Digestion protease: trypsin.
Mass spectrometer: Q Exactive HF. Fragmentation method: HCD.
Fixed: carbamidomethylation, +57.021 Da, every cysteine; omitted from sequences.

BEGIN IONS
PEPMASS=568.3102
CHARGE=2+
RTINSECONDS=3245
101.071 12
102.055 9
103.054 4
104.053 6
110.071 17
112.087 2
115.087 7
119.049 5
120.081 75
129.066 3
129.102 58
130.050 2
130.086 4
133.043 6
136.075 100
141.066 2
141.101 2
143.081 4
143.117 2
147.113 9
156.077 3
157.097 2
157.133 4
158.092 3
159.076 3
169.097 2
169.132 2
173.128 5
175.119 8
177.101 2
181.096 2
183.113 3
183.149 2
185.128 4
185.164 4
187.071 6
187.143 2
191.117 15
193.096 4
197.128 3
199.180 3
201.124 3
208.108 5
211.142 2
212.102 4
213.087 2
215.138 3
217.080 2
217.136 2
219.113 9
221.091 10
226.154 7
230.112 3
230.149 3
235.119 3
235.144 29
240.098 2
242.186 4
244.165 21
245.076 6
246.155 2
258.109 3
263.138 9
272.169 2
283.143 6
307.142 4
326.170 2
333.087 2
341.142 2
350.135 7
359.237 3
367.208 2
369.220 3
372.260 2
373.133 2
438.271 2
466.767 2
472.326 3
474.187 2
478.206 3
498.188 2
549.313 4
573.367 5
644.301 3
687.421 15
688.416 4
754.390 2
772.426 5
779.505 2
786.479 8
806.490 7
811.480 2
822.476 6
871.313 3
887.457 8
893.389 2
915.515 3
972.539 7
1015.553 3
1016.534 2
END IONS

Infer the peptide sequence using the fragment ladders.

The precursor, m/z 568.3102 with charge state 2+, has neutral mass 1134.606 Da.

Reading from the C-terminal end, the y series starts at water plus a proton (19.018):
y1 175.119: +156.101 = R
y2 246.155: +71.036 = A
y3 359.237: +113.082 = L/I
y4 472.326: +113.089 = L/I
y5 573.367: +101.041 = T
y6 687.421: +114.054 = N
y7 786.479: +99.058 = V
y8 915.515: +129.036 = E
y9 972.539: +57.024 = G
Subtracting the last y ion from MH+: 163.07 = Y

Stepping through the b ions from the N-terminus, beginning from a proton (1.007):
b2 221.091: +220.084 = maybe G + Y; order not shown
b3 350.135: +129.044 = E

The assignment is YGEVNTLLAR, and calculation gives its mass as 1134.603 Da. The ladders do not distinguish L from I.

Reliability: near certain
Peak annotations:
175.119  y1+ +R
246.155  y2+ +A
359.237  y3+ +L
472.326  y4+ +L
573.367  y5+ +T
687.421  y6+ +N
786.479  y7+ +V
915.515  y8+ +E
972.539  y9+ +G
221.091  b2+ +YG
350.135  b3+ +E
158.092  y1-NH3+
193.096  a2+
102.055  E immonium
112.087  R-NH3 immonium
136.075  Y immonium